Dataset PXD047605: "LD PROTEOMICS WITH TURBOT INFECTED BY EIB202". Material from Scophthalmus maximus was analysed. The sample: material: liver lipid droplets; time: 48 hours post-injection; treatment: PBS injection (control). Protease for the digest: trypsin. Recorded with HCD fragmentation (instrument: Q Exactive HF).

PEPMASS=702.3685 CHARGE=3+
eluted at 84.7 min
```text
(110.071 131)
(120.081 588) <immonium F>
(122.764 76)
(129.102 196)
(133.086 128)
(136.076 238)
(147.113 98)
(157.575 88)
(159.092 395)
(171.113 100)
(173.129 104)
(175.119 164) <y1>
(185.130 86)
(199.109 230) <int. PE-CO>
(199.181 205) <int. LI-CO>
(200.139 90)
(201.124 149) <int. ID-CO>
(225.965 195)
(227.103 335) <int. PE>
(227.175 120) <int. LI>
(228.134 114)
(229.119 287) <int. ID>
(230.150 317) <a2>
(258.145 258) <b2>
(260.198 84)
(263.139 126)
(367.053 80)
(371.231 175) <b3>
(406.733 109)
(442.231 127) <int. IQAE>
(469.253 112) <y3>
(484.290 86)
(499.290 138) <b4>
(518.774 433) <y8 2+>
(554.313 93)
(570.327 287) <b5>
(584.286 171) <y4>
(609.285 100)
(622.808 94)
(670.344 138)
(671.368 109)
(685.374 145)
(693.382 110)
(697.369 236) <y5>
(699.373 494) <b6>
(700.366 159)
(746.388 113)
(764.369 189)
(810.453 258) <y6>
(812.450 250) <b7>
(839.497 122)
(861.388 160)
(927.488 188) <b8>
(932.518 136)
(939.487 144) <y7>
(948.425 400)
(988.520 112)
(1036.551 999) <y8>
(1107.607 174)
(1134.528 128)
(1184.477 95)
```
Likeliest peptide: [+57.0215]-TVIQAEIDAAPELIDFFR
Reliability: 70%
Other candidates: other - 30%
Measured neutral mass: 2104.084 Da